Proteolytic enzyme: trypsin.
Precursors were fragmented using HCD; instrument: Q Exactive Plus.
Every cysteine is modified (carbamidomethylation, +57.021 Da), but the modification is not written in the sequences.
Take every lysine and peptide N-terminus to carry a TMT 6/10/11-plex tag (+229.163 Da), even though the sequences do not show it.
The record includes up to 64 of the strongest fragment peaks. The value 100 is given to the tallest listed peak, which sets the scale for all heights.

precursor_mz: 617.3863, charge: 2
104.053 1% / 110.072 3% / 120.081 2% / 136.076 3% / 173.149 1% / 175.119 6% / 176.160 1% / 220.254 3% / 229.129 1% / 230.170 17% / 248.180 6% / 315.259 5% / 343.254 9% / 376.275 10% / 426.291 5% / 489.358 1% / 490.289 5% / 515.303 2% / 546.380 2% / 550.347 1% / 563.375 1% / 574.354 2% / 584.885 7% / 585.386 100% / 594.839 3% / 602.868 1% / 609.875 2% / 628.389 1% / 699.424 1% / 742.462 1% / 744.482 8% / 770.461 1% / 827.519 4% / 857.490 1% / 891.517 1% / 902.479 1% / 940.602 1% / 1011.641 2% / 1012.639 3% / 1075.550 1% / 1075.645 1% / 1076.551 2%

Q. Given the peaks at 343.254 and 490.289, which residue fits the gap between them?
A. The interval measures 147.035 and matches methionine (M) with oxidation, residue mass 147.035.

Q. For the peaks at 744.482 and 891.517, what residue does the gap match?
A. Difference 147.035, in line with methionine (M) with oxidation (residue mass 147.035).

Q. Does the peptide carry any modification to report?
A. Yes, report oxidation on M2.

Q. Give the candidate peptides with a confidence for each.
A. LM(ox)PTGIK
Est. probability: 99%
Other candidates: none in contention

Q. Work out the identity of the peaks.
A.
- 104.053: immonium M
- 230.170: intact tag
- 315.259: a(1)
- 343.254: b(1)
- 376.275: y(1)
- 426.291: b(2)-CH4SO
- 489.358: y(2)
- 490.289: b(2)
- 546.380: y(3)
- 585.386: p-CH4SO(2+)
- 744.482: y(5)
- 827.519: y(6)-CH4SO
- 891.517: y(6)
Apparently also in the isolation window: GVELAASMAR/2 at m/z 617.35, with y(1) 175.119, b(3) 515.303, b(4) 628.389, b(5) 699.424, b(6) 770.461, b(7) 857.490